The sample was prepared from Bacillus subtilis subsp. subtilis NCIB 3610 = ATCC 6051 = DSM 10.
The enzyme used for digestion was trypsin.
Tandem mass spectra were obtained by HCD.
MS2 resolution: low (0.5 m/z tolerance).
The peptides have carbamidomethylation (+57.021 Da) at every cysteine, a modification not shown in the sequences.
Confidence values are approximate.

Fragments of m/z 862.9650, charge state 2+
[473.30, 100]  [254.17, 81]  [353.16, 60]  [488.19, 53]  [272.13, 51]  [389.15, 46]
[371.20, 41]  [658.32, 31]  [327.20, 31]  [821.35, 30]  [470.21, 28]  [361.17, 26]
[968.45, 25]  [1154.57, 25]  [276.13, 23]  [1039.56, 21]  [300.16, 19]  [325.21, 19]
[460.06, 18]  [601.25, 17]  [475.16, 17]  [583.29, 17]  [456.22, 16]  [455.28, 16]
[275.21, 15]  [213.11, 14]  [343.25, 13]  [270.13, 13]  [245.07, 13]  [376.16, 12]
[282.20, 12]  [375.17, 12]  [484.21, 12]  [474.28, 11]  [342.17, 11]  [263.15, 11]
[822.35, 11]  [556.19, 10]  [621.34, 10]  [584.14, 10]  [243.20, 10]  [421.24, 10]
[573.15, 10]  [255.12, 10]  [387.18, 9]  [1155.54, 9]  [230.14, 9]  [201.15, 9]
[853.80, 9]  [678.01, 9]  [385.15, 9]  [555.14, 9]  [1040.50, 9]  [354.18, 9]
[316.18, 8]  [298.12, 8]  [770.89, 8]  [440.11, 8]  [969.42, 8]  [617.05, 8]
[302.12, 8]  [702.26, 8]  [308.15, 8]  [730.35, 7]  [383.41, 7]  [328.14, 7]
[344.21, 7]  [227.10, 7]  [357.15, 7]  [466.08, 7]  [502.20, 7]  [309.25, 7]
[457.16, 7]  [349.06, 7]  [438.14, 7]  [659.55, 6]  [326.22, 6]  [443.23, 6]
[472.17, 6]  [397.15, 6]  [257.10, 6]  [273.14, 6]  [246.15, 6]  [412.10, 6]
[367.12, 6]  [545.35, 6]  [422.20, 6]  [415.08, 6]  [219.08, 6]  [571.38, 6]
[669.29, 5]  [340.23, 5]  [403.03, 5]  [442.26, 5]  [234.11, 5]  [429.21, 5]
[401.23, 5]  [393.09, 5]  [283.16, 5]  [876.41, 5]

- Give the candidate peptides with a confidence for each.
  {"ALSVLSDAFYGQPTKK": "confident, 99%"}

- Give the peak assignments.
  254.17 is b3-H2O; 257.10 is y2-H2O; 272.13 is b3; 275.21 is y2; 343.25 is a4; 353.16 is b4-H2O; 354.18 is b4-H2O isotope; 371.20 is b4; 376.16 is y3; 455.28 is y4-H2O; 456.22 is y4-NH3 or a5; 473.30 is y4; 474.28 is y4 isotope; 484.21 is b5; 571.38 is b6; 583.29 is y5-H2O; 601.25 is y5; 621.34 is y11++; 658.32 is y6; 678.01 is y12++; 770.89 is y14++; 821.35 is y7; 822.35 is y7 isotope; 853.80 is p-H2O++; 876.41 is a9; 968.45 is y8; 969.42 is y8 isotope; 1039.56 is y9; 1040.50 is y9 isotope; 1154.57 is y10; 1155.54 is y10 isotope

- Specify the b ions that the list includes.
  b3, b4, b5 and b6.

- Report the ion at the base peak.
  The ion observed at m/z 473.30 is y4. It represents the last 4 residues (PTKK), charge 1+.